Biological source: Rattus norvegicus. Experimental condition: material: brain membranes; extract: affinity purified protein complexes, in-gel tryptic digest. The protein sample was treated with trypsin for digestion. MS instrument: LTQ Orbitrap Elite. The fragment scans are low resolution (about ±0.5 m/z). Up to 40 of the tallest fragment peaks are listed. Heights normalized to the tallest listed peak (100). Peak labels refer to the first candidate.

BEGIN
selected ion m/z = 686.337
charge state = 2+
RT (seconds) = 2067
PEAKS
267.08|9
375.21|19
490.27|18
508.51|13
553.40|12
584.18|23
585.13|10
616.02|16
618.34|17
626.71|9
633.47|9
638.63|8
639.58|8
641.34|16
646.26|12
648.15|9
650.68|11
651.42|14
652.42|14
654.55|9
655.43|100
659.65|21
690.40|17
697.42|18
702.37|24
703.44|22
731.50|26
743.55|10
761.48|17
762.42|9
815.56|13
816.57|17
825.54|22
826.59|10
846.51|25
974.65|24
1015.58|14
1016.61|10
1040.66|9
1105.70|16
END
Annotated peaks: {"y3": 375.21, "y4": 490.27, "y5": 618.34, "y6": 731.50, "y7": 846.51, "y8": 974.65, "y9": 1105.70, "y9^2": 553.40, "b2": 267.08, "b5": 641.34}
Peptide call: [Formyl]-THMQDLKDVTR
Probability correct: 70%
Competing matches: T[Formyl]HMQDLKDVTR (20%)
Positional isomers that this scan does not fully resolve.
Precursor neutral mass: 1370.659 Da